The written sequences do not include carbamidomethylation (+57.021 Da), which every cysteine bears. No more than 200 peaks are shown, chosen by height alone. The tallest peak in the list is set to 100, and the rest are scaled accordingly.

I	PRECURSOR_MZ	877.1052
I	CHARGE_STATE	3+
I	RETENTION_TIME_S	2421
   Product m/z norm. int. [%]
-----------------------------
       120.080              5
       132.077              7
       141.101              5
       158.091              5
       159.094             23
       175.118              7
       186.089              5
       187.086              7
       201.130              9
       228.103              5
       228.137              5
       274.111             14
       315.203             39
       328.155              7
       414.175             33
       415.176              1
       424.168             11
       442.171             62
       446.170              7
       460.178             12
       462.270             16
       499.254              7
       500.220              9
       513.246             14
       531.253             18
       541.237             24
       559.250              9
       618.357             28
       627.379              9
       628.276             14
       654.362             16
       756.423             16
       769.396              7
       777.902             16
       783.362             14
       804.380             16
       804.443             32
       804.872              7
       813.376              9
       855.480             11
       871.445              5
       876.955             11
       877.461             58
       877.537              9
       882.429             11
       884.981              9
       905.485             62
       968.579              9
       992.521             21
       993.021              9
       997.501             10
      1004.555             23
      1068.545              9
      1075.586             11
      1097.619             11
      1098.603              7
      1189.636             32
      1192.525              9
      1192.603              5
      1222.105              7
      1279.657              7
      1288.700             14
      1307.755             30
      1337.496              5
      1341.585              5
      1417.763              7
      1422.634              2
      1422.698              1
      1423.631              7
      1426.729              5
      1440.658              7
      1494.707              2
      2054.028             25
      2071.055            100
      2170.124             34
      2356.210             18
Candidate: EGSWVSNTTLHEVNAVTWGVFPAK (0.99)
Modifications: none
Mass error: -1.3 ppm
Share of listed intensity explained: 64%
Cleavages seen: 17 of 23
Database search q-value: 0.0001
From protein: Methylenetetrahydrofolate reductase (CEY00_Acc00387, A0A2R6S0G5)
Protein's organism: Actinidia chinensis
Order taken from the database: E1-G2, N7-T8, T9-L10, G19-V20, P22-K24
Explained peaks: 120.080 imm. F; 158.091 int NA-CO; 159.094 imm. W; 186.089 int NA; 315.203 y3; 442.171 b4-H2O; 460.178 b4; 462.270 y4; 531.253 a5; 541.237 b5-H2O; 559.250 b5; 618.357 y6; 628.276 b6-H2O; 769.396 y14-NH3²⁺; 777.902 y14²⁺; 804.380 b15-H2O²⁺; 804.443 y7; 804.872 b15-NH3²⁺; 813.376 b15²⁺; 871.445 prec-NH3³⁺; 884.981 y16²⁺; 905.485 y8; 992.521 y18²⁺; 993.021 y18²⁺ M+1; 1004.555 y9; 1075.586 y10; 1189.636 y11; 1222.105 y22²⁺; 1288.700 y12; 1341.585 b12; 1417.763 y13; 1422.634 b13-H2O; 1423.631 b13-NH3; 1440.658 b13; 2054.028 y19-NH3; 2071.055 y19; 2170.124 y20; 2356.210 y21

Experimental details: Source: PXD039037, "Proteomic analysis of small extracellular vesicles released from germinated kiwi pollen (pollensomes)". Sampled organism(s): Actinidia chinensis. EVs pelleted by ultracentrifugation (100000 g) from germination medium, lysed in RIPA, S-trap trypsin digestion, RP-HPLC (C18 microflow) on TripleTOF 6600+, data-dependent acquisition (Top 30). Recorded for this sample: material: extracellular vesicles from pollen; treatment: germinated pollen; medium: germination medium (10% sucrose, boric acid, calcium nitrate). Proteins were proteolysed with trypsin. Data were collected on TripleTOF 6600.